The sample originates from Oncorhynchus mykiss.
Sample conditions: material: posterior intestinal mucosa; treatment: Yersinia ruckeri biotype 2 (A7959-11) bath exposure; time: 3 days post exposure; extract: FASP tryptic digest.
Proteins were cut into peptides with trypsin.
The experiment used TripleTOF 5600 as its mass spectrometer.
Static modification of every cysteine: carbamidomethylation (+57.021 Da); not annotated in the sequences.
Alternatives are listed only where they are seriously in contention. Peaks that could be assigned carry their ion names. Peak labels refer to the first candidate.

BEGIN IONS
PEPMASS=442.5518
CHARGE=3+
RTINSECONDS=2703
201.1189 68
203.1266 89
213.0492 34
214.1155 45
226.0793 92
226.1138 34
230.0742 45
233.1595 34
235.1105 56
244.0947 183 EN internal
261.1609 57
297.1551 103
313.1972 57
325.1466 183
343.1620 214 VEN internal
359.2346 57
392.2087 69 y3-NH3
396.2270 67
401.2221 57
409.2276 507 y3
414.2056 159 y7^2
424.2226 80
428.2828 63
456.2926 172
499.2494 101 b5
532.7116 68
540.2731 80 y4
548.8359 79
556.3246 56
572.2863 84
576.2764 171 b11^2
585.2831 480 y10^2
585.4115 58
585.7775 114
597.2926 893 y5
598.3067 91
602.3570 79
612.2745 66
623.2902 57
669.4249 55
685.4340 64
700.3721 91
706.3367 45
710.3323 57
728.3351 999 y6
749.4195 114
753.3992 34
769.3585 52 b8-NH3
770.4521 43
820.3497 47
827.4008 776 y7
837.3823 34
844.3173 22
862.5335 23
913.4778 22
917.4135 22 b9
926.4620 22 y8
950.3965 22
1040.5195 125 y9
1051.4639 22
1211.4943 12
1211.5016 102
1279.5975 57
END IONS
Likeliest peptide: GVENVVMGMPHR, 0.99
PTMs: none | Formula: C55H92N18O16S2 | Calculated monoisotopic mass: 1324.6380 Da | Error: -3.3 ppm | Share of listed intensity explained: 62% | Bonds covered: 9 of 11 | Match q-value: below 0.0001 | Neutral mass: 1324.634 Da | Stretches of unproven order: G1-V2, P10-H11